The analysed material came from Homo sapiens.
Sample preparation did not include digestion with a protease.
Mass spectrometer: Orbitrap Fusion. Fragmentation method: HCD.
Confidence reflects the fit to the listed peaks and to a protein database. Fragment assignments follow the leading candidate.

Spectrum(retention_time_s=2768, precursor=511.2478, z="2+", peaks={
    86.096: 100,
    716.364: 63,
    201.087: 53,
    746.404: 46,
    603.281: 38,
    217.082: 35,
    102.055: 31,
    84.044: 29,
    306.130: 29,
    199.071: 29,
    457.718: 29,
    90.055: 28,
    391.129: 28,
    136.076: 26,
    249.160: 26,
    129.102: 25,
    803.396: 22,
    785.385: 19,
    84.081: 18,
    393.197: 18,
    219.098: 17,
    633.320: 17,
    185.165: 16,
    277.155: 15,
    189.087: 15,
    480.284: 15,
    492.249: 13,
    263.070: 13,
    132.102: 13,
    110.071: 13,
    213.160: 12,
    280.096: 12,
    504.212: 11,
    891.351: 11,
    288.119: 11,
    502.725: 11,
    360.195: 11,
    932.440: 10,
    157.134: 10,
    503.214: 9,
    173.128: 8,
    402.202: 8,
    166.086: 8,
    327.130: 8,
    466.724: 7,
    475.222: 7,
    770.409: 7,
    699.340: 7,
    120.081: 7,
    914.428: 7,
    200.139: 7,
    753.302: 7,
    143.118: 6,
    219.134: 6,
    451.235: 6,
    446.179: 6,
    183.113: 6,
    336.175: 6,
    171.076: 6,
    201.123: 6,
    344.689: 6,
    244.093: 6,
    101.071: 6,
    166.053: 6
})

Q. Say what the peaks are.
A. 84.044: imm E-H2O | 86.096: imm L/I | 90.055: y1+ | 101.071: imm Q | 102.055: imm E | 173.128: int(IS-CO) | 183.113: int(IS-H2O) | 185.165: a2+ | 189.087: int(SE-CO) | 199.071: int(SE-H2O) | 201.087: y2-H2O+ | 201.123: int(IS) | 213.160: b2+ | 217.082: int(SE) | 219.098: y2+ | 244.093: int(DQ) | 263.070: int(M[Oxidation]D) | 288.119: y3-H2O+ | 306.130: y3+ | 360.195: b3+ | 391.129: int(M[Oxidation]DQ) | 475.222: b4+ | 504.212: int(M[Oxidation]DQI) | 603.281: b5+ | 699.340: b6-NH3+ | 716.364: b6+ | 785.385: b7-H2O+ | 803.396: b7+ | 914.428: b8-H2O+ | 932.440: b8+

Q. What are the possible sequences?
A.
#1 LVM[Oxidation]DQISEA (prob. 0.99)

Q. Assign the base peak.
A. Peak m/z 86.096 -> imm L/I: the immonium ion of leucine or isoleucine.

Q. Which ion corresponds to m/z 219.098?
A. It is y2+ at m/z 219.098: the last 2 residues (EA), charge 1+.

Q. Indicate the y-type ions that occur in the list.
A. y1, y2 and y3.

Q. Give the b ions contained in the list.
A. b2, b3, b4, b5, b6, b7 and b8.